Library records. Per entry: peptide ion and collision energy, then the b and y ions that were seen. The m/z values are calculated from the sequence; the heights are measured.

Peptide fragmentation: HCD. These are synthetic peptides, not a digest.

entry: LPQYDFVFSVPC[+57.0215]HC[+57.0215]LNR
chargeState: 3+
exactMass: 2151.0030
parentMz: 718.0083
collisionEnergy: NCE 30
mz_array: [175.1190, 211.1441, 289.1619, 339.2027, 350.1714, 402.2459, 430.1867, 478.7131, 502.2660, 528.2473, 562.2766, 571.7633, 617.2930, 645.2975, 694.8317, 699.3355, 764.3614, 768.3660, 825.8794, 859.3661, 863.4298, 907.4111, 956.4189, 971.4404, 1010.4982, 1055.4873, 1142.5194, 1289.5878]
intensity_array: [4, 5, 2, 3, 5, 3, 5, 55, 2, 4, 9, 1, 4, 6, 4, 15, 6, 3, 4, 10, 10, 9, 100, 4, 1, 5, 11, 9]
label: ["y1", "b2", "y2", "b3", "y5(2+)", "y3", "y6(2+)", "y7(2+)", "b4", "y8(2+)", "y4", "y9(2+)", "b5", "y10(2+)", "y11(2+)", "y5", "b6", "y12(2+)", "y13(2+)", "y6", "b7", "y14(2+)", "y7", "y15(2+)", "b8", "y8", "y9", "y10"]

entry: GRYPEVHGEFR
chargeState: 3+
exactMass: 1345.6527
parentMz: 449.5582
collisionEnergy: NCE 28
mz_array: [175.1190, 214.1299, 302.1479, 322.1874, 323.1588, 372.6930, 377.1932, 420.2116, 448.7223, 451.2299, 485.7407, 508.2514, 513.2436, 567.2723, 603.2885, 645.3104, 702.3569, 744.3787]
intensity_array: [7, 5, 5, 27, 85, 35, 12, 21, 6, 5, 9, 100, 11, 7, 90, 35, 53, 5]
label: ["y1", "b2", "b5(2+)", "y2", "y5(2+)", "y6(2+)", "b3", "b7(2+)", "b8(2+)", "y3", "y8(2+)", "y4", "b9(2+)", "y9(2+)", "b5", "y5", "b6", "y6"]

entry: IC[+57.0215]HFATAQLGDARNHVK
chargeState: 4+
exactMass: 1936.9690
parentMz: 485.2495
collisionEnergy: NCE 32
mz_array: [147.1128, 246.1812, 315.1469, 362.7143, 411.1809, 448.7385, 505.2805, 555.6254, 558.2493, 569.3098, 604.8284, 608.9689, 629.2864, 655.3522, 690.8707, 724.4213, 730.3341, 764.4050, 801.3712, 896.4697, 929.4298, 1009.5538]
intensity_array: [42, 20, 3, 82, 45, 55, 100, 10, 22, 40, 50, 14, 27, 26, 12, 16, 15, 28, 6, 26, 12, 14]
label: ["y1", "y2", "b5(2+)", "y6(2+)", "b3", "y8(2+)", "y9(2+)", "y15(3+)", "b4", "y10(2+)", "y11(2+)", "y16(3+)", "b5", "y12(2+)", "y13(2+)", "y6", "b6", "y14(2+)", "b7", "y8", "b8", "y9"]

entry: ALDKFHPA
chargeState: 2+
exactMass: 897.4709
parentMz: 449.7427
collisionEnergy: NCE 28
mz_array: [185.1284, 187.1077, 300.1554, 324.1666, 356.6925, 357.6821, 405.2189, 414.2242, 428.2504, 471.2350, 575.3188, 599.3300, 712.3777, 714.3569, 827.4410]
intensity_array: [18, 100, 6, 9, 4, 17, 3, 37, 4, 8, 9, 15, 47, 64, 5]
label: ["b2", "y2", "b3", "y3", "b6(2+)", "y6(2+)", "b7(2+)", "y7(2+)", "b4", "y4", "b5", "y5", "b6", "y6", "y7"]